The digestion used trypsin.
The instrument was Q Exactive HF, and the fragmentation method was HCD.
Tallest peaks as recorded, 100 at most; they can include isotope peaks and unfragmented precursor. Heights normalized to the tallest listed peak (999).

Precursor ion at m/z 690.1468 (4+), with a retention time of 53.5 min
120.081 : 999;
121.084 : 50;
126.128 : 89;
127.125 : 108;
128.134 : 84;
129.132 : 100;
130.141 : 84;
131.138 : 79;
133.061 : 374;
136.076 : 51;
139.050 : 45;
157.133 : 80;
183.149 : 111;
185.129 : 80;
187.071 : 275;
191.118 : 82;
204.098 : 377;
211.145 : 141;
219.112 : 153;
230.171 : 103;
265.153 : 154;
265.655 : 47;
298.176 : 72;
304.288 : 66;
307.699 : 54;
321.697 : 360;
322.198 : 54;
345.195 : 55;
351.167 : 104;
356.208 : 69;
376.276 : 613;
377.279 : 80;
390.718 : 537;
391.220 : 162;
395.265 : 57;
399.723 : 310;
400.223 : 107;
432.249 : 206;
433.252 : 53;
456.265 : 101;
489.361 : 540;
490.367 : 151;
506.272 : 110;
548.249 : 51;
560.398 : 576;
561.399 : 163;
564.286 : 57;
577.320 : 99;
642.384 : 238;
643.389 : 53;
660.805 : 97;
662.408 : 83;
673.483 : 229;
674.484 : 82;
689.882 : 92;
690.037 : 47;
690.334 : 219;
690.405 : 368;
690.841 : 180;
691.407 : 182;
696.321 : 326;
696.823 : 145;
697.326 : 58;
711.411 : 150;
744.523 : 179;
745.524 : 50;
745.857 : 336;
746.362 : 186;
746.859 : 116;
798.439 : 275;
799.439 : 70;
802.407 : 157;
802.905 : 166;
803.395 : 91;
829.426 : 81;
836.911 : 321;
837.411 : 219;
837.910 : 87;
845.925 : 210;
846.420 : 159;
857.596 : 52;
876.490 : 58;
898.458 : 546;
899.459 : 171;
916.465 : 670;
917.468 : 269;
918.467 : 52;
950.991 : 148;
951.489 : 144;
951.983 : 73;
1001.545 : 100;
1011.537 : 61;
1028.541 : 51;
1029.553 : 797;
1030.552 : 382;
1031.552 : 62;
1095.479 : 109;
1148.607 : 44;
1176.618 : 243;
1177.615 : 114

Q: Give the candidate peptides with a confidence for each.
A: [+229.1629]-DPSGHDQEPQAVLSPLIAIALK[+229.1629]
Confidence: 0.99

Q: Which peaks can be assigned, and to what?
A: tag reporter 126.128; tag reporter 127.125; tag reporter 128.134; tag reporter 129.132; tag reporter 130.141; tag reporter 131.138; whole tag 230.171; LSP internal 298.176; b1 345.195; y1 376.276; y1+i 377.279; PLIA internal 395.265; y2 489.361; y2+i 490.367; b8²⁺ 548.249; y3 560.398; y3+i 561.399; b10²⁺ 660.805; y4 673.483; y4+i 674.484; b11²⁺ 696.321; b11²⁺+i 696.823; b11²⁺+2i 697.326; y5 744.523; y5+i 745.524; b12²⁺ 745.857; b12²⁺+i 746.362; b12²⁺+2i 746.859; b13²⁺ 802.407; b13²⁺+i 802.905; b14-H2O²⁺ 836.911; b14-H2O²⁺+i 837.411; b14-H2O²⁺+2i 837.910; b14²⁺ 845.925; b14²⁺+i 846.420; y6 857.596; b16²⁺ 950.991; b16²⁺+i 951.489; b16²⁺+2i 951.983; b8 1095.479